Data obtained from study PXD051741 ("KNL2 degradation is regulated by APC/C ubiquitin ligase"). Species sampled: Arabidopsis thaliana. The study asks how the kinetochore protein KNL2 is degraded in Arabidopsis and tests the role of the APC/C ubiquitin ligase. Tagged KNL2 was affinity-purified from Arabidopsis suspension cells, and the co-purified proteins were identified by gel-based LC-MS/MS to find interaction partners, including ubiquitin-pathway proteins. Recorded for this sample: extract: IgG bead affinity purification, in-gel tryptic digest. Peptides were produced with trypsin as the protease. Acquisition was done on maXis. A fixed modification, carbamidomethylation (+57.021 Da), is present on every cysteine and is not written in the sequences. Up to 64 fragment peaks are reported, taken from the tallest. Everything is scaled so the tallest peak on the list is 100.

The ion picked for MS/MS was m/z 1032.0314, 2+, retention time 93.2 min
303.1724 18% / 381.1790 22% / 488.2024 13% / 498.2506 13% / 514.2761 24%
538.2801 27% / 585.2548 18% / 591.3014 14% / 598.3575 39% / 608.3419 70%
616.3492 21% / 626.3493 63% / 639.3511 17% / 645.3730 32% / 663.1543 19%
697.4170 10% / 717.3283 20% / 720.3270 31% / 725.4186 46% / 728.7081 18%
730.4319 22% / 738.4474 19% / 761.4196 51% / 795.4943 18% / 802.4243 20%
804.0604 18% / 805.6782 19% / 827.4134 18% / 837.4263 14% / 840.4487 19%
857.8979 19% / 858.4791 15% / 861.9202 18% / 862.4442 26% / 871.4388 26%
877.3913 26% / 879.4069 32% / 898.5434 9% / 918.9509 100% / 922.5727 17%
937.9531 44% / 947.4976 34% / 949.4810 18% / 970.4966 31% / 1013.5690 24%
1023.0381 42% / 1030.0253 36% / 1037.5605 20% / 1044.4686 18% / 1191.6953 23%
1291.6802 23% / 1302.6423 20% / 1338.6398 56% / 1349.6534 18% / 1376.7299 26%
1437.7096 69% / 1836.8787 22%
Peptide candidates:
#1 ILGGN(deam)GLVDEFWGLVDVMK | 0.85
Modifications: deamidation on N5 | Chemical formula: C95H147N21O28S | Precursor error: +1.8 ppm | Cleavages seen: 7 of 18 | Residues whose order the peaks leave open: N5-L7, E10-F11, G13-K19
Identified fragments:
a7 598.36
b7-H2O 608.34
b7 626.35
b8 725.42
y7 761.42
b9 840.45
y15 2+ 861.92
y17 2+ 918.95
y8 947.50
parent-H2O 2+ 1023.04
b12 1302.64
y11 1338.64
y12 1437.71
y17 1836.88